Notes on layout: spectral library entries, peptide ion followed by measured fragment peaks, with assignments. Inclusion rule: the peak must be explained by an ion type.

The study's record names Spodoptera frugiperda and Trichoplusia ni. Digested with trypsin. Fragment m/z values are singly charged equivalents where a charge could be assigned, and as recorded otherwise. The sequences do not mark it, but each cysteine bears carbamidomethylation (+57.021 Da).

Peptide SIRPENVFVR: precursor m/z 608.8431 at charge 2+
173.13 3 a2
175.12 4 y1
201.12 1 b2
257.16 1 y2-NH3
357.22 2 b3
421.73 2 y7-H2O(2+)
697.36 2 b6
796.44 3 b7
842.46 9 y7-H2O
860.46 11 y7
926.47 1 b8-NH3
943.49 2 b8
999.54 2 y8-NH3
1014.58 2 a9
1042.56 2 b9
1216.68 100 precursor
Assignment confidence: 0.99

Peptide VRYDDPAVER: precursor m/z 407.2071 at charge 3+
136.08 17 immonium Y
141.10 1 internal PA-CO
158.09 1 y1-NH3
169.10 2 internal PA
175.12 21 y1
201.12 3 internal VE-CO
229.12 2 internal VE
239.15 8 b2-NH3
251.10 1 internal YD-CO
256.18 6 b2
279.10 2 internal YD
286.16 8 y5(2+)
287.13 5 y2-NH3
304.16 13 y2
325.15 6 b5(2+)
373.68 1 b6(2+)
386.21 2 y3-NH3
394.12 2 internal YDD
403.23 48 y3
474.27 33 y4
534.27 20 b4
550.23 3 internal RYDD
571.32 14 y5
631.28 7 b5-H2O
649.30 100 b5
746.35 4 b6
789.39 3 a7
817.38 5 b7
Assignment confidence: 0.99

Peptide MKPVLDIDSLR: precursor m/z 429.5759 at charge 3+
158.09 3 y1-NH3
175.12 14 y1
260.14 4 b2
288.20 6 y2
310.21 7 internal PVL
325.22 3 internal KPV
375.24 51 y3
425.24 40 internal PVLD
438.31 3 internal KPVL
439.24 6 b4-NH3
456.26 4 b4
472.25 4 y4-H2O
473.24 5 y4-NH3
490.26 100 y4
603.35 31 y5
667.35 3 b6-NH3
684.38 18 b6
718.37 36 y6
831.46 12 y7
1027.58 5 y9
Assignment confidence: 0.99

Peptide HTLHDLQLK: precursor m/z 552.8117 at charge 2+
129.10 14 y1-H2O
130.09 8 y1-NH3
147.11 18 y1
239.11 22 b2
260.20 13 y2
302.65 4 b5(2+)
352.20 3 b3
366.18 4 internal LHD
371.23 3 y3-NH3
484.28 3 y8(2+)
501.34 15 y4
604.28 9 b5
616.37 7 y5
699.35 4 b6-H2O
717.36 11 b6
753.42 22 y6
827.42 11 b7-H2O
845.43 45 b7
866.51 35 y7
958.52 7 b8
967.56 32 y8
1104.62 100 precursor
Assignment confidence: 0.99

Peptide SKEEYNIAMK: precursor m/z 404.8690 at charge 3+
129.10 78 y1-H2O
130.09 37 y1-NH3
136.08 100 immonium Y
147.11 77 y1
216.13 12 b2
259.09 11 internal EE
278.15 51 y2
327.16 10 b3-H2O
345.18 9 b3
349.19 70 y3
462.28 15 y4
474.22 14 b4
576.32 10 y5
Assignment confidence: 0.99